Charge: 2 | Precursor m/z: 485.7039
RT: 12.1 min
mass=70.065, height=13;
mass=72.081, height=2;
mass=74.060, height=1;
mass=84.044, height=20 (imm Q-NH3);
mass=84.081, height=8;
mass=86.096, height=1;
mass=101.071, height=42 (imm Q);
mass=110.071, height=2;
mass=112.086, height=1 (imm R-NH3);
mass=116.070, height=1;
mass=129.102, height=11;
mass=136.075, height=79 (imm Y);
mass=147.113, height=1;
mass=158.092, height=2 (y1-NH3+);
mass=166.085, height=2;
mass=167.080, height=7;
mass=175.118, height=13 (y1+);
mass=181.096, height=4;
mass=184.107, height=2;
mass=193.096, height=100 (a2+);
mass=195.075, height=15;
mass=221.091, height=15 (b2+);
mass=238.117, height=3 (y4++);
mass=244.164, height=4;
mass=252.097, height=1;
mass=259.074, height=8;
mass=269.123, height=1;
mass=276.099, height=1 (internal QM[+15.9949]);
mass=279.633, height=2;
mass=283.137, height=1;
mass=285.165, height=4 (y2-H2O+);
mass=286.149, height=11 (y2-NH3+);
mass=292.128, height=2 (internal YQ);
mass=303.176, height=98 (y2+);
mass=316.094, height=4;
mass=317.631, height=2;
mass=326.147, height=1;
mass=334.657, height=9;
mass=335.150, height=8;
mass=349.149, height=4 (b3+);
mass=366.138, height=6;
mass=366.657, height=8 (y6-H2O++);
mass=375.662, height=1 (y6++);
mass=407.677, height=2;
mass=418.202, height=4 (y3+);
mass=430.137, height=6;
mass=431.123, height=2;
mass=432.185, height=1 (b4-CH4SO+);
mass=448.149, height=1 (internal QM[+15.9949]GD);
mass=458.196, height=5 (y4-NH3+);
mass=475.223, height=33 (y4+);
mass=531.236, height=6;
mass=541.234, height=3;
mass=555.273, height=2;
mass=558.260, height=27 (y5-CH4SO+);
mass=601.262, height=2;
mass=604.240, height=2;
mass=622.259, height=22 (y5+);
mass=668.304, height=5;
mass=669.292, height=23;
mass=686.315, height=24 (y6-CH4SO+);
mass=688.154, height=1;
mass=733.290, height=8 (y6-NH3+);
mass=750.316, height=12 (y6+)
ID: GYQM[+15.9949]GDQR (firm)
Modified residues: oxidation on M4
Molecular formula: C38H59N13O15S
Monoisotopic mass: 969.3974 Da
Precursor error: -4.3 ppm
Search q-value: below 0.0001
Neutral mass: 969.393 Da

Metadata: Taxonomy: Mytilus edulis. Sample conditions: material: digestive gland mitochondria; extract: phosphoprotein enrichment; treatment: normoxic control. Proteins were proteolysed with trypsin. Instrument | Q Exactive.